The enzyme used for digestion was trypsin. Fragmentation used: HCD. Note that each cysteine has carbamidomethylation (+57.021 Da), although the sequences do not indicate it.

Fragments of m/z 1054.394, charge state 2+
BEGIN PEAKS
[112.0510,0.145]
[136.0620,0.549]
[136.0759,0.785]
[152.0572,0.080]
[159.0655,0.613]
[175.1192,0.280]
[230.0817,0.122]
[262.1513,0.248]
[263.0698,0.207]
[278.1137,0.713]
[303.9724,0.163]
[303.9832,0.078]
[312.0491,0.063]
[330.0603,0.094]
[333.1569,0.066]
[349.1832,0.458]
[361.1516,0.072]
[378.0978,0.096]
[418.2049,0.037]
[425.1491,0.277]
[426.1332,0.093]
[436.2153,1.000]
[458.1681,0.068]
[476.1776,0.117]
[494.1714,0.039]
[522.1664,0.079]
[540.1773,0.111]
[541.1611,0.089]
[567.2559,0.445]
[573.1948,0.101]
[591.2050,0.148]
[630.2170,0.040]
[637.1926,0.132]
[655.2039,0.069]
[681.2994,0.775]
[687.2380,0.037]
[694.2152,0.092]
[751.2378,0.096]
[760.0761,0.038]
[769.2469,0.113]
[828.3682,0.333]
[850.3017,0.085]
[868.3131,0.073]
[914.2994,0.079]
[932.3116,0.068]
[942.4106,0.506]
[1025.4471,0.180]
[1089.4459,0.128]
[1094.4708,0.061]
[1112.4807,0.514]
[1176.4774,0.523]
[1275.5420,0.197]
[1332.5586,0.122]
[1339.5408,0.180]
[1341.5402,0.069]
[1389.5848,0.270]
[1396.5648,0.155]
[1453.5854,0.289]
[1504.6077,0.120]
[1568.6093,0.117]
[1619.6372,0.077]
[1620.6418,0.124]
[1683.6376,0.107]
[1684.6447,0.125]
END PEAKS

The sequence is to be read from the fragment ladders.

The uncharged mass of the precursor at m/z 1054.394 (2+) is 2106.773 Da.

y ladder, starting at 19.018 for water plus a proton, read from the C-terminus:
y1 175.1192: +156.1014 = R
y2 262.1513: +87.0321 = S
y3 349.1832: +87.0319 = S
y4 436.2153: +87.0321 = S
y5 567.2559: +131.0406 = M
y6 681.2994: +114.0435 = N
y7 828.3682: +147.0688 = F
y8 942.4106: +114.0424 = N
y9 1089.4459: +147.0353 = M(+15.99)
y10 1176.4774: +87.0315 = S
y11 1339.5408: +163.0634 = Y
y12 1396.5648: +57.0240 = G
y13 1453.5854: +57.0206 = G
y14 1568.6093: +115.0239 = D
y15 1683.6376: +115.0283 = D
MH+ - last y ion: 424.14 = residues not identified by this step

b ions, from the N-terminus, starting at a proton (1.007):
b? 278.1137: +277.1064 = a gap that could be N + Y
b? 425.1491: +147.0354 = M(+15.99)
b? 540.1773: +115.0282 = D
b? 655.2039: +115.0266 = D
b? 769.2469: +114.0430 = possibly N, or G + G
b? 932.3116: +163.0647 = Y

From these steps alone: [277.1064]M(+15.99)DDGGYSM(+15.99)NFNMSSSR.

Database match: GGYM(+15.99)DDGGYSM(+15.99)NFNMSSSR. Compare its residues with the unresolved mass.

277.1064 Da is GGY, whose residues add up to 277.106.
Total: 2106.772 Da calculated, 2106.773 Da from the precursor.

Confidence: very strong
Labelled peaks:
Imm-Y 136.08
y1 175.12
y2 262.15
internal M(+15.99)D 263.07
b3 278.11
y3 349.18
b4-CH4SO 361.15
internal M(+15.99)DD 378.10
y4-H2O 418.20
b4 425.15
internal YM(+15.99)D 426.13
y4 436.22
b5-CH4SO 476.18
b5-H2O 522.17
b5 540.18
internal YM(+15.99)DD 541.16
y5 567.26
b6-CH4SO 591.21
b6-H2O 637.19
b6 655.20
y6 681.30
b7-H2O 694.22
b8-H2O 751.24
b8 769.25
y7 828.37
b9-CH4SO 868.31
b9-H2O 914.30
b9 932.31
y8 942.41
y9-CH4SO 1025.45
y9 1089.45
y10-CH4SO 1112.48
y10 1176.48
y11-CH4SO 1275.54
y12-CH4SO 1332.56
y11 1339.54
y13-CH4SO 1389.58
y12 1396.56
y13 1453.59
y14-CH4SO 1504.61
y14 1568.61
y15-CH4SO 1619.64
y15-CH4SO iso1 1620.64
y15 1683.64
y15 iso1 1684.64